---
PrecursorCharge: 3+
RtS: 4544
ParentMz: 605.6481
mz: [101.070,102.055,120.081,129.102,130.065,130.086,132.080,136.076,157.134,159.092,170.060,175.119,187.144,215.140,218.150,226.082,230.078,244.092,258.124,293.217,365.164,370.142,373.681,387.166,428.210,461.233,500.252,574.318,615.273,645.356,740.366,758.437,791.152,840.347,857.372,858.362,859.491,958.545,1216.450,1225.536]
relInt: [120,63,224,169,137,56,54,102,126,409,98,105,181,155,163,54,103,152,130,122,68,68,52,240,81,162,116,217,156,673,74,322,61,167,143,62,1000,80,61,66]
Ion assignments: 218.150 = y2, 461.233 = y4, 574.318 = y5, 645.356 = y6, 758.437 = y7, 859.491 = y8, 958.545 = y9, 258.124 = b2, 387.166 = b3, 500.252 = b4, 615.273 = b5, 857.372 = b7, 129.102 = y1-18, 130.086 = y1-17, 840.347 = b7-17, 187.144 = internal-TL-28, 215.140 = internal-TL, 226.082 = internal-NE-18, 230.078 = internal-DN, 244.092 = internal-NE, 428.210 = internal-ALNE, 101.070 = immonium Q, 102.055 = immonium E, 159.092 = immonium W
Hits:
* WAEIDNQVTLALNEAK (confidence 99%)
Modified residues: none | Monoisotopic mass: 1813.9210 Da | Mass error: +0.8 ppm | Matched intensity: 78% | Bond coverage: 11 of 15 | From protein: Male fertility factor kl3 (kl-3, A8Y5B7) | Position in protein: 344-359 | Neutral mass: 1813.922 Da | Stretches of unproven order: W1-A2, N6-Q7, N13-E14, A15-K16

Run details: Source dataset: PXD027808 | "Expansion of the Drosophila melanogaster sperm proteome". Species of origin: Drosophila melanogaster. The sample: strain: w1118; material: sperm from seminal vesicles; time: 7 days old; medium: cornmeal medium. The protein sample was treated with trypsin for digestion. Instrument: Q Exactive.